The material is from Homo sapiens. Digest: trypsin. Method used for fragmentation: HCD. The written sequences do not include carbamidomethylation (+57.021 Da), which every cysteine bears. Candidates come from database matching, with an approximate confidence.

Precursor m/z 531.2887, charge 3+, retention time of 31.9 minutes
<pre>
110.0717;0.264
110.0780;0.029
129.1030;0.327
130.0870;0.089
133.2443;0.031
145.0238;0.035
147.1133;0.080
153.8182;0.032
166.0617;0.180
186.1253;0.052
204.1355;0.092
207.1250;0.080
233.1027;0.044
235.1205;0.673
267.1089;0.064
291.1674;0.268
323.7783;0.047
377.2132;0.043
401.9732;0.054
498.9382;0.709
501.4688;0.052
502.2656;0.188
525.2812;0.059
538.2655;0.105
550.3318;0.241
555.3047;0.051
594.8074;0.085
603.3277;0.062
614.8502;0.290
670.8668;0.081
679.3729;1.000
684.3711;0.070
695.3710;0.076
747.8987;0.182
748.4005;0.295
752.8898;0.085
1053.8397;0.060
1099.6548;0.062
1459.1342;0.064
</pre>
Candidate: PHEEPLRSEILSGK, confident, 99%
Modified residues: none
Calculated monoisotopic mass: 1590.8366 Da
Share of listed intensity explained: 81%
Backbone bonds with an ion: 9 of 13
Neutral mass: 1590.844 Da
Order not shown by the fragments: P5-E9
Fragment assignments: 110.0717 [imm H] | 129.1030 [y1-H2O] | 130.0870 [y1-NH3] | 147.1133 [y1] | 186.1253 [y2-H2O] | 204.1355 [y2] | 207.1250 [a2] | 235.1205 [b2] | 267.1089 [int(HE)] | 291.1674 [y3] | 498.9382 [y13(3+)] | 525.2812 [parent-H2O(3+)] | 538.2655 [b9(2+)] | 550.3318 [y10(2+)] | 594.8074 [b10(2+)] | 614.8502 [y11(2+)] | 670.8668 [y12-NH3(2+)] | 679.3729 [y12(2+)] | 747.8987 [y13(2+)] | 748.4005 [y13(2+) iso1] | 1099.6548 [y10]